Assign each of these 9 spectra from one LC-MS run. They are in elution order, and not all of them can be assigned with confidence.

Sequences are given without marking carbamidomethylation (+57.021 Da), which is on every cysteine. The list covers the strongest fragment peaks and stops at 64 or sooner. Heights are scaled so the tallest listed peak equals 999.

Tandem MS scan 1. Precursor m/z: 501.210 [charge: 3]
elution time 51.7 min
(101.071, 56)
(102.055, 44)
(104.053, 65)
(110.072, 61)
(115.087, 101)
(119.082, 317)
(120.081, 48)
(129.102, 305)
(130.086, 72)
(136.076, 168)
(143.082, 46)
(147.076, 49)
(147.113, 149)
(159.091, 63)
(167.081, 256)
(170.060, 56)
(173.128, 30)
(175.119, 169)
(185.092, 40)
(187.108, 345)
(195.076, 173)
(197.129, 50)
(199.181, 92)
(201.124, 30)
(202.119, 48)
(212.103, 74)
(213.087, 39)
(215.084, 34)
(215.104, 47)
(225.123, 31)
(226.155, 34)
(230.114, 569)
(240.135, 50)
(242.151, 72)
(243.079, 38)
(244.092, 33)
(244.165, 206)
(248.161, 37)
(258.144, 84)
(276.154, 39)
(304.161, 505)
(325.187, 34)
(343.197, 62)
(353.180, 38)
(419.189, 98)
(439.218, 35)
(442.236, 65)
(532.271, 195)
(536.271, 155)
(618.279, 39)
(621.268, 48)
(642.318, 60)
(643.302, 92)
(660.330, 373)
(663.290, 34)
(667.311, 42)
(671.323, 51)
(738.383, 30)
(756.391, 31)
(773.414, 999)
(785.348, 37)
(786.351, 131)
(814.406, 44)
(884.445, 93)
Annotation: 147.113 = y1 +K, 276.154 = y2 +E, 439.218 = y3 +Y, 536.271 = y4 +P, 667.311 = y5 +M, 621.268 = y10(2+), 129.102 = y1-H2O, 130.086 = y1-NH3, 258.144 = y2-H2O, 243.079 = b2-H2O, 102.055 = a1, 104.053 = immonium M, 136.076 = immonium Y
Best hit: EMDDSQ[Deamidated]KMPYEK
Assignment confidence: 0.85
Share of listed intensity explained: 17%

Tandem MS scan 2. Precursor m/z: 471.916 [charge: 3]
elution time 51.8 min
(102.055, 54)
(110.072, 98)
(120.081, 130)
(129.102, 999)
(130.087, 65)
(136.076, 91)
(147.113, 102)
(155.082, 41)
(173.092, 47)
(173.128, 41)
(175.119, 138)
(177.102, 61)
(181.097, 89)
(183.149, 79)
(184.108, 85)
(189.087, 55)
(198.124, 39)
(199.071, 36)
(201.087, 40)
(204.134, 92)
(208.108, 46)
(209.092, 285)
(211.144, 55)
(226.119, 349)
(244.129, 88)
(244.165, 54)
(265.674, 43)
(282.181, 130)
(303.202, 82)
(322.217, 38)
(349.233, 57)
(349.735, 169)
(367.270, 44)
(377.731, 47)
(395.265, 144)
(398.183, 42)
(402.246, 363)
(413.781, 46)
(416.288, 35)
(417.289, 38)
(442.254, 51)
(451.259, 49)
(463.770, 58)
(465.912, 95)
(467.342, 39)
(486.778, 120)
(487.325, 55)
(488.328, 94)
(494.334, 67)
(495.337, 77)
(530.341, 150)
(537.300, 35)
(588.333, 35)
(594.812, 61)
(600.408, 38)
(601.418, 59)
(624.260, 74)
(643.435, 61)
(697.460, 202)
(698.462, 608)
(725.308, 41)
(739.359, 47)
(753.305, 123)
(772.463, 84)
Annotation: no ion series assigned
Best hit: no reliable match

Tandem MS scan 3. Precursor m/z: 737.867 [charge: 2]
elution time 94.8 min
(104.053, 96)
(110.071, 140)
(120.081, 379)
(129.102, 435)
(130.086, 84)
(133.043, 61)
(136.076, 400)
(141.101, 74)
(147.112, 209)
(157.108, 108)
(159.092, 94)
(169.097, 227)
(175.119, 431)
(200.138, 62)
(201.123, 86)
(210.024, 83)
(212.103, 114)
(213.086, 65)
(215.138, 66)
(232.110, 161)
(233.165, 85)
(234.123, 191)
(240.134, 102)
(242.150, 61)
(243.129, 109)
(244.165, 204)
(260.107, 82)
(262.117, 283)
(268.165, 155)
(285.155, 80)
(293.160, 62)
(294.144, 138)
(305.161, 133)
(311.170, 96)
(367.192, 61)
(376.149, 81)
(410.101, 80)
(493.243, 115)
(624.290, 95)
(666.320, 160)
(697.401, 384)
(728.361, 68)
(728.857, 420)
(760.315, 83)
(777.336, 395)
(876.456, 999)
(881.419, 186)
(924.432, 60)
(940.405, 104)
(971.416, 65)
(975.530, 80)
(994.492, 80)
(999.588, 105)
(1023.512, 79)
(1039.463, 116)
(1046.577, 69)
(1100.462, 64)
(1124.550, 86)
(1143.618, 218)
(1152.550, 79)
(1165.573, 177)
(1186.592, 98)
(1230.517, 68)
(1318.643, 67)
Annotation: 175.119 = y1 +R, 697.401 = y5, 1023.512 = y9, 1186.592 = y10 +Y, 777.336 = b7, 940.405 = b8 +Y, 1039.463 = b9 +V, 1152.550 = b10 +L, 157.108 = y1-H2O, 305.161 = y2-NH3, 760.315 = b7-NH3, 1124.550 = a10, 728.361 = prec-H2O(2+), 728.857 = prec-NH3(2+), 212.103 = int(GPG), 104.053 = immonium M, 120.081 = immonium F, 136.076 = immonium Y
Best hit: RMYGPGDYVLFR at M+1
Assignment confidence: 0.99
Share of listed intensity explained: 36%

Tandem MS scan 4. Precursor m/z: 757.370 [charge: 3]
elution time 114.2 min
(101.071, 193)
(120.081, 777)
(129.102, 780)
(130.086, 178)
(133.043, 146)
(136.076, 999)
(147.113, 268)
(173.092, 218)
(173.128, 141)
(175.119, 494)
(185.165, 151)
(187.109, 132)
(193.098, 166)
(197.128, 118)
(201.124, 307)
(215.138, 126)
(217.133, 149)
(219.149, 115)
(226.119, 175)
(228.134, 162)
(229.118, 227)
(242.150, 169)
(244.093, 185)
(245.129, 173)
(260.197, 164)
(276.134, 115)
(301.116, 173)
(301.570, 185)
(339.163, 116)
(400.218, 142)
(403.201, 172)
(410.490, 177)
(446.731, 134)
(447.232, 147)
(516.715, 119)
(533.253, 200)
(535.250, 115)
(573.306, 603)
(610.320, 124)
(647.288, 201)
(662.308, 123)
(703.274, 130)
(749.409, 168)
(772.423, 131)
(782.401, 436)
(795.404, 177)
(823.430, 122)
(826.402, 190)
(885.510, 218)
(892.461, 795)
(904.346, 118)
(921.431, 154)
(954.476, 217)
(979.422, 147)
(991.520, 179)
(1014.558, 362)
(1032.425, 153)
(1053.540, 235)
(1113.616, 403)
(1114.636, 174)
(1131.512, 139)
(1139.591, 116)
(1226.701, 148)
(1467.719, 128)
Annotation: 147.113 = y1 +K, 535.250 = y4 +CEV, 795.404 = y6 +FL, 892.461 = y7 +P, 446.731 = y7(2+), 991.520 = y8 +V, 1032.425 = b10, 516.715 = b10(2+), 1131.512 = b11 +V, 129.102 = y1-H2O, 130.086 = y1-NH3, 610.320 = y10-H2O(2+), 226.119 = b3-NH3, 647.288 = int(PFLCE), 101.071 = immonium Q, 120.081 = immonium F, 133.043 = immonium C(cam), 447.232 = y7(2+) 13C
Best hit: GKGSDEESNQVFVPFLCEVK at M+1
Assignment confidence: 0.90
Share of listed intensity explained: 33% | Protein match: Phosphofurin acidic cluster sorting protein 2 (DPMN_088448, A0A9D4QWE5) | Residues: 638-657

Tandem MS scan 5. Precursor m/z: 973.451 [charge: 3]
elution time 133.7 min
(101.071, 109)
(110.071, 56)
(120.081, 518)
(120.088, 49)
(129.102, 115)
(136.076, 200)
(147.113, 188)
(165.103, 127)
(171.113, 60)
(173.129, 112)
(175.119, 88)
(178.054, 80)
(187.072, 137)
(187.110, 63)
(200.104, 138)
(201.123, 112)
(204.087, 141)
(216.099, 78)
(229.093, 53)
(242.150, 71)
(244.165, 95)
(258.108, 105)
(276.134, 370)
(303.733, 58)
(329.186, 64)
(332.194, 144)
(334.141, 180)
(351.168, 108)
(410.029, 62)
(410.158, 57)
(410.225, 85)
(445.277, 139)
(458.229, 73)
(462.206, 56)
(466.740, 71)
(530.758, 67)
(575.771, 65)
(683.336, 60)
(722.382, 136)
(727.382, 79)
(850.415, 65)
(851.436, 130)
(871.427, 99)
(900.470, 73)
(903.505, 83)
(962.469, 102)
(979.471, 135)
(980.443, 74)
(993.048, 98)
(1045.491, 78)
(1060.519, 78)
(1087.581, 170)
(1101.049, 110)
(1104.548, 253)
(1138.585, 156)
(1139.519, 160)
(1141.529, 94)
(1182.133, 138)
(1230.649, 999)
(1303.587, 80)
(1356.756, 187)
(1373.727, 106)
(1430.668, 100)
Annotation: 147.113 = y1 +K, 332.194 = y3 +NA, 445.277 = y4 +L, 722.382 = y6 +NY, 851.436 = y7 +E, 979.471 = y8 +Q, 1139.519 = y9 +C, 201.123 = b2 +SL, 329.186 = b3 +Q, 458.229 = b4 +E, 1060.519 = b9, 129.102 = y1-H2O, 962.469 = y8-NH3, 173.129 = a2, 101.071 = immonium Q, 120.081 = immonium F, 136.076 = immonium Y
Best hit: SLQENFNNLEQVAQYCQENYLNAK at M+1
Assignment confidence: 0.80

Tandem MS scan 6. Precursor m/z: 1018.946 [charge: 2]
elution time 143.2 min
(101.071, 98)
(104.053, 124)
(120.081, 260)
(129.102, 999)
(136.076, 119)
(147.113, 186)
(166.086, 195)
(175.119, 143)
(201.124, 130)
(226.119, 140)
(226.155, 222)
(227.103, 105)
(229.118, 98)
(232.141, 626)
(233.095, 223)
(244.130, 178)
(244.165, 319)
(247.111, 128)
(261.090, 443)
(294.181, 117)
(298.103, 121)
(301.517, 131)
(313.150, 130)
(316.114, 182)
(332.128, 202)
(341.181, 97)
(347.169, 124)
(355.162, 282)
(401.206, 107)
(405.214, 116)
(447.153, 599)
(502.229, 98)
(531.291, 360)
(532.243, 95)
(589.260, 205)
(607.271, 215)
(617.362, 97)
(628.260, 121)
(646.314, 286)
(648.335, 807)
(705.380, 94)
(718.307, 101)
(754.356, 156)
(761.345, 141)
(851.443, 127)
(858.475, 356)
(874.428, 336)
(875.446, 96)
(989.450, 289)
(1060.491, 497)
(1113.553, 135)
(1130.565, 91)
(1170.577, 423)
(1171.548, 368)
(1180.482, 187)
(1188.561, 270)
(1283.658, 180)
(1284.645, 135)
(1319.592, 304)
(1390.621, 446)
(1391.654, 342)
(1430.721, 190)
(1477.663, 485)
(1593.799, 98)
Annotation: 175.119 = y1 +R, 232.141 = y2 +G, 347.169 = y3 +N[Deamidated], 531.291 = y5 +AL, 646.314 = y6 +D, 761.345 = y7 +D, 874.428 = y8 +L, 989.450 = y9 +D, 1060.491 = y10 +A, 1188.561 = y11 +Q, 1477.663 = y14 +AAM[Oxidation], 261.090 = b2 +ME, 332.128 = b3 +A, 447.153 = b4 +D, 233.095 = a2, 298.103 = int(EAD-H2O), 316.114 = int(EAD), 101.071 = immonium Q, 104.053 = immonium M
Best hit: MEADIAAM[Oxidation]QADLDDALN[Deamidated]GR
Assignment confidence: 0.99
Share of listed intensity explained: 37% | Protein match: Paramyosin (DPMN_112278, A0A9D4QQI0) | Residues: 653-671

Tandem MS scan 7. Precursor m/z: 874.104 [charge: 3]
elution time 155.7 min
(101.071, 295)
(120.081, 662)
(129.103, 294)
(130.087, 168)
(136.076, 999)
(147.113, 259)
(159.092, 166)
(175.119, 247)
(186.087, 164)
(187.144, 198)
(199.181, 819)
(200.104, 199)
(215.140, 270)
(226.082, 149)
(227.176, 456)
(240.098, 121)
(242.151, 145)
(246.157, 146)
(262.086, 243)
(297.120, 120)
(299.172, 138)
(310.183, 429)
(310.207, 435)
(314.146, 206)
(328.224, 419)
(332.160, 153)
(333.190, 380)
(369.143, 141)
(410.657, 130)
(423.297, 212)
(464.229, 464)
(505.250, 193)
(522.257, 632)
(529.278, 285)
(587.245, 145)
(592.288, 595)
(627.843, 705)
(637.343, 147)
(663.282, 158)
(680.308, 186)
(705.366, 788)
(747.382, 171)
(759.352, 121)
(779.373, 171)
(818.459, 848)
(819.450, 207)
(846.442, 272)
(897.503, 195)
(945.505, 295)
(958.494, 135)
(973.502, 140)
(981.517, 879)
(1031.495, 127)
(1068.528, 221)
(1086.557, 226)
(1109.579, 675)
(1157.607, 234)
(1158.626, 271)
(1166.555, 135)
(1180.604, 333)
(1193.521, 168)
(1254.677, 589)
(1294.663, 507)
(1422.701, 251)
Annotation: 147.113 = y1 +K, 897.503 = y7, 1157.607 = y9 +PY, 1254.677 = y10 +P, 627.843 = y10(2+), 262.086 = b2 +M[Oxidation]N, 680.308 = b6, 779.373 = b7 +V, 129.103 = y1-H2O, 130.087 = y1-NH3, 663.282 = b6-NH3, 242.151 = int(AVA), 299.172 = int(VAQ), 101.071 = immonium Q, 120.081 = immonium F, 136.076 = immonium Y
Best hit: M[Oxidation]NSFLAVAQGSNEPPYFLEVVYK at M+1
Assignment confidence: 0.85
Share of listed intensity explained: 27% | Protein match: Cytosol aminopeptidase (DPMN_167154, A0A9D4IYI9) | Residues: 228-250

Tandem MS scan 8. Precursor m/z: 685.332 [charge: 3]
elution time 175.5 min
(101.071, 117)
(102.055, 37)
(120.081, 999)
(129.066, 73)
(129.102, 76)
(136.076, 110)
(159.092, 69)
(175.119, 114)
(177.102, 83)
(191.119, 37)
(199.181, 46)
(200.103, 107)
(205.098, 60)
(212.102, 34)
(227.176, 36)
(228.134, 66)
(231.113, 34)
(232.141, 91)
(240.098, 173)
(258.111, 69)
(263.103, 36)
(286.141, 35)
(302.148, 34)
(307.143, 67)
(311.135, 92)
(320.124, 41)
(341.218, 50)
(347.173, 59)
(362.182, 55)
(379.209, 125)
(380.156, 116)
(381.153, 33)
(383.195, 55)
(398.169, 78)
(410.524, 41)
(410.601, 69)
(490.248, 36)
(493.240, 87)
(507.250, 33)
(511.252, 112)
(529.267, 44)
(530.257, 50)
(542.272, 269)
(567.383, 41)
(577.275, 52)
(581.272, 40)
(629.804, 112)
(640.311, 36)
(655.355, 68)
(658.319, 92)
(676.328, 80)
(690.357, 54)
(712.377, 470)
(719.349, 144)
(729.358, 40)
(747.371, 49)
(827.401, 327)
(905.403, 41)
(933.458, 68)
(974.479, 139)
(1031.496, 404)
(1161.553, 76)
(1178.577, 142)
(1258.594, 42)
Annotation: 175.119 = y1 +R, 232.141 = y2 +G, 379.209 = y3 +F, 542.272 = y4 +Y, 655.355 = y5 +L, 712.377 = y6 +G, 827.401 = y7 +D, 974.479 = y8 +F, 1031.496 = y9 +G, 1178.577 = y10 +F, 258.111 = b2 +EQ, 529.267 = b5 +ASL, 676.328 = b6 +F, 747.371 = b7 +A, 362.182 = y3-NH3, 507.250 = y9-H2O(2+), 1161.553 = y10-NH3, 581.272 = y10-NH3(2+), 240.098 = b2-H2O, 311.135 = b3-H2O, 398.169 = b4-H2O, 511.252 = b5-H2O, 658.319 = b6-H2O, 729.358 = b7-H2O, 102.055 = a1, 177.102 = int(FG-CO), 200.103 = int(QA), 205.098 = int(FG), 263.103 = int(FD), 286.141 = int(DGL), 320.124 = int(GFD), 347.173 = int(FAQ), 101.071 = immonium Q, 120.081 = immonium F, 136.076 = immonium Y
Best hit: EQASLFAQFGFDGLYFGR at M+1
Assignment confidence: 0.99
Share of listed intensity explained: 74% | Protein match: alpha-mannosidase (DPMN_035724, A0A9D4M9P2) | Residues: 496-513

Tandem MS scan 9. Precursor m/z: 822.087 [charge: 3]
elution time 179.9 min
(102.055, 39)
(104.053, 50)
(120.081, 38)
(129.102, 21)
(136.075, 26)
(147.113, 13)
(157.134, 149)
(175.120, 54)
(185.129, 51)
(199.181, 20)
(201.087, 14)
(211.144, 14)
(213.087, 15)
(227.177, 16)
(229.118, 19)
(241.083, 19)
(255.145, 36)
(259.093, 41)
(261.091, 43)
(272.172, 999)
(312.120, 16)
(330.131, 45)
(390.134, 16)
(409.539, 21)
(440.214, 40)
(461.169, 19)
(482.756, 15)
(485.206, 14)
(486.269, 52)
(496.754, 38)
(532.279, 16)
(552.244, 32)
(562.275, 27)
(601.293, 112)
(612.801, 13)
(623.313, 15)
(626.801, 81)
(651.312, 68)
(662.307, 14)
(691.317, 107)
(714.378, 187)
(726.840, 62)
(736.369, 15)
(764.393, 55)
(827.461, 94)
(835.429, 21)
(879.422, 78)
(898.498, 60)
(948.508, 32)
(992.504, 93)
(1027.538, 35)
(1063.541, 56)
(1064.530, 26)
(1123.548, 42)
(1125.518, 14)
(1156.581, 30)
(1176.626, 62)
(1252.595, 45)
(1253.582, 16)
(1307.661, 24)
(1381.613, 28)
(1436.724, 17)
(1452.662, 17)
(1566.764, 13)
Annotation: 175.120 = y1 +R, 272.172 = y2 +P, 486.269 = y4 +VD, 601.293 = y5 +D, 714.378 = y6 +I, 827.461 = y7 +I, 898.498 = y8 +A, 1027.538 = y9 +E, 1156.581 = y10 +E, 185.129 = b2 +AI, 736.369 = b7, 835.429 = b8 +V, 948.508 = b9 +I, 1063.541 = b10 +D, 532.279 = b10(2+), 1176.626 = b11 +L, 1307.661 = b12 +M, 1436.724 = b13 +E, 255.145 = y2-NH3, 157.134 = a2, 199.181 = int(II-CO), 201.087 = int(EA), 211.144 = int(IP), 213.087 = int(PD), 227.177 = int(II), 229.118 = int(ID), 241.083 = int(EE-H2O), 259.093 = int(EE), 261.091 = int(ME), 312.120 = int(EEA-H2O), 330.131 = int(EEA), 390.134 = int(MEE), 461.169 = int(MEEA), 552.244 = int(PDTTH), 651.312 = int(PDTTHV), 102.055 = immonium E, 104.053 = immonium M
Best hit: AIPDTTHVIDLMEEAIIDVDPR at M+1
Assignment confidence: 0.99
Share of listed intensity explained: 73% | Protein match: Uncharacterized protein (DPMN_035587, A0A9D4RKQ5) | Residues: 80-101

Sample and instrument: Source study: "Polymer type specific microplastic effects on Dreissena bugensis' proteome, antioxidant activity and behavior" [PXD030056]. Species of origin: Dreissena rostriformis bugensis. Conditions of this sample: material: digestive gland. Proteolytic enzyme: trypsin. Spectrometer: Q Exactive HF-X.